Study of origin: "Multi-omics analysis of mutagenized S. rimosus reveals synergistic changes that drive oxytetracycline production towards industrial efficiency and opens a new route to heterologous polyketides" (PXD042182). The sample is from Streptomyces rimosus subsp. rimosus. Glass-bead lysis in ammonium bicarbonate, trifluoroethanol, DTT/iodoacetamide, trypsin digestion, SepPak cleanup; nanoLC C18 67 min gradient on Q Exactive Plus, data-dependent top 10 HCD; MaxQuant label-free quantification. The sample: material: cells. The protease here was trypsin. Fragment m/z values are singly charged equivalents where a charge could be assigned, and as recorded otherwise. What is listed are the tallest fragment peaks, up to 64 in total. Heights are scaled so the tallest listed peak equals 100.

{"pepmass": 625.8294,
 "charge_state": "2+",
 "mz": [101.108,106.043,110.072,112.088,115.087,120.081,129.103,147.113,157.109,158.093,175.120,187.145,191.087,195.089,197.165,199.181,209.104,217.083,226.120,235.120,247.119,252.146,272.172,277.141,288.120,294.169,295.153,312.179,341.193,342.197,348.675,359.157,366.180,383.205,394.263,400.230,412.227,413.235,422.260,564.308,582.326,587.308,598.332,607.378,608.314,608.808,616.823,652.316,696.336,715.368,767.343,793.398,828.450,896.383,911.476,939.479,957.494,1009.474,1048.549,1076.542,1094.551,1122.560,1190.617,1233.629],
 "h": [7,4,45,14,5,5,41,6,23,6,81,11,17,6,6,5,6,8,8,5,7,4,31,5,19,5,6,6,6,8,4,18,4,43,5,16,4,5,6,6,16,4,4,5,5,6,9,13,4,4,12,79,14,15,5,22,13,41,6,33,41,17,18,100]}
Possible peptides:
* RHEIANFAHR (0.99)
Mods: none; Molecular formula: C54H83N21O14; Monoisotopic mass: 1249.6428 Da; Mass error: +1.1 ppm; Taxon: Streptomyces rimosus; Neutral mass: 1249.644 Da; Residues whose order the peaks leave open: A5-A8
Peak assignments: 175.120 (y1), 312.179 (y2), 715.368 (y6), 828.450 (y7), 957.494 (y8), 1094.551 (y9), 294.169 (b2), 939.479 (b8), 1076.542 (b9), 157.109 (y1-H2O), 158.093 (y1-NH3), 295.153 (y2-NH3), 277.141 (b2-NH3), 1048.549 (a9), 616.823 (precursor-H2O++), 110.072 (immonium H), 112.088 (immonium R-NH3), 120.081 (immonium F)